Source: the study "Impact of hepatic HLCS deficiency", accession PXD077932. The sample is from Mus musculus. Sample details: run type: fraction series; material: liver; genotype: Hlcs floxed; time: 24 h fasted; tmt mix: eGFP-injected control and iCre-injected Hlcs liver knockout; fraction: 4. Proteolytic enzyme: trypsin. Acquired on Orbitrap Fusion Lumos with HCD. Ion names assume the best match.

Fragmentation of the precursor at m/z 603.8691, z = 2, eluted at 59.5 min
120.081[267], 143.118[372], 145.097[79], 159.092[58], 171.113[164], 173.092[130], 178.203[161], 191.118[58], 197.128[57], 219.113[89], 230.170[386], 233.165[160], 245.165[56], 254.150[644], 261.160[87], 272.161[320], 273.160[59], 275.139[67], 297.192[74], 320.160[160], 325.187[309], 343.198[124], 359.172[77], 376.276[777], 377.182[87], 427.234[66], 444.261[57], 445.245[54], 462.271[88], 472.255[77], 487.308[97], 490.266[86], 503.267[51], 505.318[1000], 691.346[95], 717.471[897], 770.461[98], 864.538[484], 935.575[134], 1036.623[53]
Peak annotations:
y1 +K[TMT6plex] 376.276
y2 +E 505.318
y4 +IV 717.471
y5 +F 864.538
y6 +A 935.575
y7 +T 1036.623
b2 +GI 171.113
b3 +T 272.161
b4 +A 343.198
b5 +F 490.266
y2-H2O 487.308
b3-H2O 254.150
b4-H2O 325.187
b5-H2O 472.255
a2 143.118
a5 462.271
internal TA-CO 145.097
internal TA 173.092
internal AF-CO 191.118
internal AF 219.113
internal FI-CO 233.165
internal FI 261.160
internal TAF 320.160
imm F 120.081
whole tag 230.170
What it could be:
#1 GITAFIVEK[TMT6plex]	confident
Molecular formula: C54[13C]4H96N11[15N]O15
Mass error: +1.1 ppm
Intensity explained: 86%
Bonds covered: 6 of 8
Species: Mus musculus
Residues the ladder does not order: G1-I2, I6-V7